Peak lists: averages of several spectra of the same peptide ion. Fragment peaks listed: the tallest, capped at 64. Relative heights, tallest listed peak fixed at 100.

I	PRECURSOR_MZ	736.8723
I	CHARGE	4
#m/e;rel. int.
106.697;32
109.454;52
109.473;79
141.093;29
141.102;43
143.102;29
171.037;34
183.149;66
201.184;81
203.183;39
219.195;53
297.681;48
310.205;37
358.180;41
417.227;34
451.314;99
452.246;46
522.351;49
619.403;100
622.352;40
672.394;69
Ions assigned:
310.205	y(3)(2+)
358.180	int. PIM(+15.99)
451.314	y(1)
452.246	b(1)
522.351	y(2)
619.403	y(3)
622.352	b(3)
672.394	b(4)-CH4SO
Leading candidate: (+304.21)-M(+15.99)GINPIM(+15.99)MSAGELESGNAGEPAK(+304.21) 30% / (+304.21)-M(+15.99)GINPIMM(+15.99)SAGELESGNAGEPAK(+304.21) 30%
Positional isomers that this scan does not fully resolve.

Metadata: In terms of species, the sample is from Arabidopsis thaliana. Peptide fragmentation: HCD.